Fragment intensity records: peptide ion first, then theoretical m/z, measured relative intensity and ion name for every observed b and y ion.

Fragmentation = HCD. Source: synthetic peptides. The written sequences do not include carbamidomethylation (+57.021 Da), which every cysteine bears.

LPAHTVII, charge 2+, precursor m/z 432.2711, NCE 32
132.102 ... 81 <y1>
211.144 ... 5 <b2>
245.186 ... 39 <y2>
260.648 ... 13 <b5 2+>
282.181 ... 1 <b3>
310.182 ... 8 <b6 2+>
375.729 ... 2 <y7 2+>
419.240 ... 14 <b4>
520.288 ... 35 <b5>
619.356 ... 100 <b6>
653.398 ... 2 <y6>
732.440 ... 17 <b7>
750.451 ... 6 <y7>

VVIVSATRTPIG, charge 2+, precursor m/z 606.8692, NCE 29
199.144 ... 82 <b2>
286.176 ... 15 <y3>
312.228 ... 57 <b3>
387.224 ... 5 <y4>
411.297 ... 9 <b4>
451.259 ... 2 <y9 2+>
464.285 ... 3 <b9 2+>
498.329 ... 2 <b5>
507.801 ... 3 <y10 2+>
543.325 ... 7 <y5>
569.366 ... 2 <b6>
644.373 ... 19 <y6>
715.410 ... 23 <y7>
802.442 ... 100 <y8>
826.515 ... 6 <b8>
901.510 ... 55 <y9>
927.562 ... 11 <b9>
1014.594 ... 34 <y10>
1113.663 ... 1 <y11>

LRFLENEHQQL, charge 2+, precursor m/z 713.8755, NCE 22
584.299 ... 43 <b9 2+>
648.328 ... 100 <b10 2+>
1039.532 ... 29 <b8>
1167.591 ... 14 <b9>

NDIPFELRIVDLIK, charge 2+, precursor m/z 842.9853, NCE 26
147.113 ... 19 <y1>
230.077 ... 28 <b2>
260.197 ... 11 <y2>
343.161 ... 29 <b3>
373.281 ... 28 <y3>
488.308 ... 6 <y4>
656.848 ... 12 <b11 2+>
671.908 ... 57 <y11 2+>
713.390 ... 12 <b12 2+>
728.450 ... 100 <y12 2+>
769.932 ... 3 <b13 2+>
785.964 ... 3 <y13 2+>
856.561 ... 2 <y7>
969.646 ... 5 <y8>
1197.663 ... 7 <b10>
1245.757 ... 3 <y10>
1312.690 ... 25 <b11>
1342.809 ... 38 <y11>
1425.774 ... 12 <b12>
1538.858 ... 11 <b13>